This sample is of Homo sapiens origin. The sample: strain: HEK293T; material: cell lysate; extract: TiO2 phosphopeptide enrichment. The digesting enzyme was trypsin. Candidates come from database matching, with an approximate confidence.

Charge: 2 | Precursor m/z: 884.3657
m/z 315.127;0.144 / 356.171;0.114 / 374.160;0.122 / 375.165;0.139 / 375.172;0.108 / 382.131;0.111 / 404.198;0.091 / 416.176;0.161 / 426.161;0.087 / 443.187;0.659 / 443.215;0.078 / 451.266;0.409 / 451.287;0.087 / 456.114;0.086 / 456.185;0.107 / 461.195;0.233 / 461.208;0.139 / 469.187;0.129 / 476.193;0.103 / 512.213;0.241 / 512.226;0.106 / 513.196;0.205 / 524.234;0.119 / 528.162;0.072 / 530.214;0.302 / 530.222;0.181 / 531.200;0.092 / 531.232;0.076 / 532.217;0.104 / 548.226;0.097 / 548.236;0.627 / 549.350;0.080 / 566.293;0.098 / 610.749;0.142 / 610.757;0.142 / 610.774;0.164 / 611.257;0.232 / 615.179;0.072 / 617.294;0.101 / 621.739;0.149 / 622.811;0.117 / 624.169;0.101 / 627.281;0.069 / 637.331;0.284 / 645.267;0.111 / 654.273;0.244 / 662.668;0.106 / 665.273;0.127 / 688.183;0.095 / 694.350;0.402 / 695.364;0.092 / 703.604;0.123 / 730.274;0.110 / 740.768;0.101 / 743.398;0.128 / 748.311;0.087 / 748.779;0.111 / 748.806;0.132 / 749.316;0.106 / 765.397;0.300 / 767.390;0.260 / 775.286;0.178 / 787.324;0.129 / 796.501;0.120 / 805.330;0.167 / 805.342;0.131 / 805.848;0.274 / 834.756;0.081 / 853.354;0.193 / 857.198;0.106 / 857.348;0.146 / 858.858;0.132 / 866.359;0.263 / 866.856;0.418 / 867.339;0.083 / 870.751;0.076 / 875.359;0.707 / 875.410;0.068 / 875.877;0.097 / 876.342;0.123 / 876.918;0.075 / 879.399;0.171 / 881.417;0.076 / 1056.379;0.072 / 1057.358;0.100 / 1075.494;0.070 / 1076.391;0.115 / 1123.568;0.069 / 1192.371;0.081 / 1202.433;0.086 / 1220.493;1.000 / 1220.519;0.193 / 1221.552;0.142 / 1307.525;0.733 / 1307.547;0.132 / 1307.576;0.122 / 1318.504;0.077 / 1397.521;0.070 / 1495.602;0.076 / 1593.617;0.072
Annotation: y3 +YLR (451.266), y4 +D (566.293), y5 +A (637.331), y6 +G (694.350), y7 +A (765.397), y10 +PY[Phospho]D (1220.493), y10^2 (610.749), y11 +S (1307.525), y11^2 (654.273), y13 +TS (1495.602), y13^2 (748.311), y14^2 +N (805.330), b4 (374.160), b5 +S (461.195), b6 +S (548.236), b12 (1202.433), b15 +DYL (1593.617), y11-H2O^2 (645.267), b5-H2O (443.187), b6-H2O (530.222), b6-NH3 (531.200), b7-H2O (627.281), b10-H2O (1056.379), b10-NH3 (1057.358), parent-H2O^2 (875.359), internal DAGA (315.127), internal PY[Phospho]D (456.114)
Peptide call: GTNTSSPY[Phospho]DAGADYLR
Match probability: 0.99
PTMs: phosphorylation on Y8; Molecular formula: C71H107N20O31P; Precursor mass error: +1.1 ppm; Matched intensity: 44%; Cleavages seen: 11 of 15; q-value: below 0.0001; Source protein: Zinc finger protein 280C (ZNF280C, Q8ND82); Residues: 222-237; Residues whose order the peaks leave open: G1-T2, P7-D9, Y14-L15